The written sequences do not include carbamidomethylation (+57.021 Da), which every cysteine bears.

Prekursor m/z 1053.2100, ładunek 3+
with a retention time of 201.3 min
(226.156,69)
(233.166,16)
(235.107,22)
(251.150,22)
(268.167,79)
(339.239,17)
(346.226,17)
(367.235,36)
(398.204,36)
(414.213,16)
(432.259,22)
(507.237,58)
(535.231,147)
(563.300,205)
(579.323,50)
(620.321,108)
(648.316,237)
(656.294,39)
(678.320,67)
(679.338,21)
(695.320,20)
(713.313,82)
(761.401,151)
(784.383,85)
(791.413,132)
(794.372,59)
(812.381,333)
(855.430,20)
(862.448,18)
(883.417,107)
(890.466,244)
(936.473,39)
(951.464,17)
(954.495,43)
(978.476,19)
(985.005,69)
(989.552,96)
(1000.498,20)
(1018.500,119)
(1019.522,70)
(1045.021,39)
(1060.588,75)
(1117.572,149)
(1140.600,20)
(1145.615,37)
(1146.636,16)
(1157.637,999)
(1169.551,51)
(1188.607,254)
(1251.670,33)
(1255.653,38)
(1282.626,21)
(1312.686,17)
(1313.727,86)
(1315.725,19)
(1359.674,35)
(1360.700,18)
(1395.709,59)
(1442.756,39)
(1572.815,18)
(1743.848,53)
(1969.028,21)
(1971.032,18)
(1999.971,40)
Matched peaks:
y_4 432.259
y_5 563.300
y_6 678.320
y_7 791.413
y_8 890.466
y_9 989.552
y_10 1060.588
y_11 1157.637
y_11++ 579.323
y_13 1313.727
y_14 1442.756
y_17 1743.848
y_18++ 936.473
y_19 1969.028
y_19++ 985.005
b_2 235.107
b_4 535.231
b_5 648.316
b_6 761.401
b_8 1018.500
b_9 1117.572
b_10 1188.607
b_18 1999.971
b_18++ 1000.498
y_11-NH3 1140.600
a_4 507.237
a_5 620.321
int PK 226.156
int HL 251.150
int VAP 268.167
int VPAV 367.235
int PKGD 398.204
int YHL 414.213
int PKGDEE 656.294
Proposed peptide: AYYHLLEQVAPKGDEEGVPAVVIDMSGLR isolated at M+1
Estimated confidence: 90%
Could also be: n/a
Modifications: none
Elemental formula: C141H222N36O44S
Species: Homo sapiens
Observed mass: 3156.608 Da (M+1 peak)
Order not fixed by the main ion series: A1-Y2, Y3-H4, E7-Q8, G13-E15, G17-V18, S26-R29

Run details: The biological source of the sample is Homo sapiens. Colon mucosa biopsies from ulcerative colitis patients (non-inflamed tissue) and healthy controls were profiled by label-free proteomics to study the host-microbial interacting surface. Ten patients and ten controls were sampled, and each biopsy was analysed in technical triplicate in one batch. Proteolysis was carried out with trypsin. Frag. method: HCD.